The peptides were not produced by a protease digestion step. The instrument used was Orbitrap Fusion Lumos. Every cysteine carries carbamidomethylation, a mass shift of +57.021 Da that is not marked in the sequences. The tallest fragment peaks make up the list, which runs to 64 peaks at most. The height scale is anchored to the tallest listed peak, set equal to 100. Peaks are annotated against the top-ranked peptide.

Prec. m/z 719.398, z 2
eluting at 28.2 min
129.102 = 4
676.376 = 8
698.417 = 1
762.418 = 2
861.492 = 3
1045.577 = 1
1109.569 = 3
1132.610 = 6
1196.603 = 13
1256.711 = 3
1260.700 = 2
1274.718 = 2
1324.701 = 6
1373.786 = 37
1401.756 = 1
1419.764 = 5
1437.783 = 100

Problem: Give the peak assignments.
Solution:
| m/z | ion |
|---|---|
| 676.38 | y5 |
| 861.49 | y7 |
| 1109.57 | y9 |
| 1196.60 | y10 |
| 1324.70 | y11 |
| 762.42 | b7 |
| 1256.71 | b11 |
| 1045.58 | y9-64 |
| 1132.61 | y10-64 |
| 1260.70 | y11-64 |
| 698.42 | b7-64 |
| 1437.78 | p |

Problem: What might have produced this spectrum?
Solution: IKSTM(ox)GKPQRLY
Confidence: confident, 99%
Runners-up: none

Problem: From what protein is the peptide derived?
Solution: Large ribosomal subunit protein uL1 (RPL10A, P62906), residues 206 to 217.